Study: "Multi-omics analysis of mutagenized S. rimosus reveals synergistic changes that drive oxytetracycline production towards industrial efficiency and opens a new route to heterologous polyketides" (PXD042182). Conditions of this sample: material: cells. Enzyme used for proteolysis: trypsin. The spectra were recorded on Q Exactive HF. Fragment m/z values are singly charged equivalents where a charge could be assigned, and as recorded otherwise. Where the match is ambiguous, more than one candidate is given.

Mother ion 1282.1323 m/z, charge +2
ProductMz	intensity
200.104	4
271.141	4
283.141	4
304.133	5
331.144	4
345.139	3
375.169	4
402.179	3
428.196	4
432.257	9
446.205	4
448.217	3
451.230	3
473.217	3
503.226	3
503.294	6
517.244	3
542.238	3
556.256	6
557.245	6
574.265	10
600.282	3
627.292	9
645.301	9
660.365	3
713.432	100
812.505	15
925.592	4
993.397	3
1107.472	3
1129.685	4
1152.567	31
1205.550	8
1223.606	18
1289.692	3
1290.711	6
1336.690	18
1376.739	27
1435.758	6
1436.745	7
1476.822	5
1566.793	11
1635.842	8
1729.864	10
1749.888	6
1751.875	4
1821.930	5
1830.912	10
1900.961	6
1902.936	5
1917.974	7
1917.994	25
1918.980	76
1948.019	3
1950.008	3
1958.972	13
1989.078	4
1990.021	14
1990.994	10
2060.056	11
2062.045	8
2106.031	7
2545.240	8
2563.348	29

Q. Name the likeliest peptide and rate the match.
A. QDTLFGATYMVLAPEHELVSGER
Posterior probability: 0.99

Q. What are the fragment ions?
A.
m/z 448.217: y(4)
m/z 660.365: y(6)
m/z 1152.567: y(10)
m/z 1223.606: y(11)
m/z 1336.690: y(12)
m/z 1435.758: y(13)
m/z 1566.793: y(14)
m/z 1729.864: y(15)
m/z 1830.912: y(16)
m/z 1958.972: y(18)
m/z 2106.031: y(19)
m/z 345.139: b(3)
Probable second peptide in the scan: TAMAQAAPANC[Carbamidomethyl]VSC[Carbamidomethyl]GFLVPLAGSLR (2+), giving b(3) 304.133, b(4) 375.169, y(4) 432.257, b(5) 503.226, y(5) 503.294, b(6) 574.265, b(7) 645.301, y(7) 713.432, y(8) 812.505, y(9) 925.592, y(13) 1376.739, y(15) 1635.842, y(16) 1749.888, y(18) 1917.974, y(20) 2060.056